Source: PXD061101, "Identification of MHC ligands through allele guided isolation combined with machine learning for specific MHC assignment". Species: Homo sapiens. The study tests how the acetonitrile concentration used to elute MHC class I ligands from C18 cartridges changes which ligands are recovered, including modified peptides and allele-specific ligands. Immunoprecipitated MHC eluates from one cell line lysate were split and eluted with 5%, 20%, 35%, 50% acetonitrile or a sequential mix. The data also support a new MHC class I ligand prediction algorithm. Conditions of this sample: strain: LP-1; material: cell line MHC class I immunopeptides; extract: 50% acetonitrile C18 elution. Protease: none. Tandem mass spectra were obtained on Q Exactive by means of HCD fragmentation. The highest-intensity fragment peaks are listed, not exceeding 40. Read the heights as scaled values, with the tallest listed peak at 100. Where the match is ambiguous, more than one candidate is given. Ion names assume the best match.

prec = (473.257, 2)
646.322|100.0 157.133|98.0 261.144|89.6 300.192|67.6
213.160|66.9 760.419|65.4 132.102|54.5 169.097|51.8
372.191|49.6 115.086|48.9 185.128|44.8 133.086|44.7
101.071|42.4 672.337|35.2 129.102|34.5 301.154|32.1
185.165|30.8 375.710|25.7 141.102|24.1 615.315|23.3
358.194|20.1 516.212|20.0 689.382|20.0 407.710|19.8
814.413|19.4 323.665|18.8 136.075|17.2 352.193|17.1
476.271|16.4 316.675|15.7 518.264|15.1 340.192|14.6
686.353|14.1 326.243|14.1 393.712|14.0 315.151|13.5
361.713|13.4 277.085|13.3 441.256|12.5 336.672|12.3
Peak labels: y1+ +L at 132.102 | y3+ +PA at 300.192 | b2+ +M(ox)E at 277.085 | b4+ +KI at 518.264 | b5+ +Q at 646.322 | b5++ at 323.665 | b6++ +P at 372.191 | b7+ +A at 814.413 | b7++ at 407.710 | y2-H2O+ at 185.128 | b5-NH3++ at 315.151 | precursor-CH4SO++ at 441.256 | immonium Q at 101.071
Proposed peptides:
  M(ox)EKIQPAL (secure, 98%)
Backbone bonds with an ion: 5 of 7 | From protein: Prefoldin subunit 5 (PFDN5, Q99471) | Residues: 114-121 | Taxon: Homo sapiens